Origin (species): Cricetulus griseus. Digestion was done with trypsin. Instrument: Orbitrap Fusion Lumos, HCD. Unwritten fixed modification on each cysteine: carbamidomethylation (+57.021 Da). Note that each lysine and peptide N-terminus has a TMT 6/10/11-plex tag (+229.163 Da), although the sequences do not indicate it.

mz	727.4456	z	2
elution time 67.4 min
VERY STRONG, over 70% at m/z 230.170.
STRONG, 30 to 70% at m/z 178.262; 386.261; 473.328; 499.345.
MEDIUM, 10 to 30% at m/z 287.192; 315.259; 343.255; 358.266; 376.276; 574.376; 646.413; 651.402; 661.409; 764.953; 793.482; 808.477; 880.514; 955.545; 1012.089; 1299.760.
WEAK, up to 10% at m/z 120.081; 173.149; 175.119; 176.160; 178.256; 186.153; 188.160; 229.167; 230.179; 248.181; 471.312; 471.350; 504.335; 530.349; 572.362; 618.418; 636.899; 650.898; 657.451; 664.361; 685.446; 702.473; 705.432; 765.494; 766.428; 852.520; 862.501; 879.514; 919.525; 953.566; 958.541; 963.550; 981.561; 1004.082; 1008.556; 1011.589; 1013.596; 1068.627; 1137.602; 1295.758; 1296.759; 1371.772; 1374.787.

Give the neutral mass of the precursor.
With 1.00728 as the proton mass, (m/z − 1.00728) × 2 = 1452.877 Da.

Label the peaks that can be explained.
376.28 y1 +K, 473.33 y2 +P, 574.38 y3 +T, 661.41 y4 +S, 808.48 y5 +F, 955.55 y6 +F, 1068.63 y7 +L, 287.19 b1 +G, 386.26 b2 +V, 499.35 b3 +L, 646.41 b4 +F, 793.48 b5 +F, 880.51 b6 +S, 981.56 b7 +T, 862.50 b6-H2O, 963.55 b7-H2O, 358.27 a2, 471.35 a3, 618.42 a4, 852.52 a6, 953.57 a7, 120.08 imm F, 230.17 tag ion

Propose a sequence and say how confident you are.
GVLFFSTPK [confident, 99%]

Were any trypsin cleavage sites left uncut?
No.

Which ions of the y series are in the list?
y1, y2, y3, y4, y5, y6 and y7.

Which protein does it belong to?
Anaphase-promoting complex subunit 2 (Anapc2, A0A9J7G9Y7), residues 177 to 185; it is shared, with other genes numbering 2.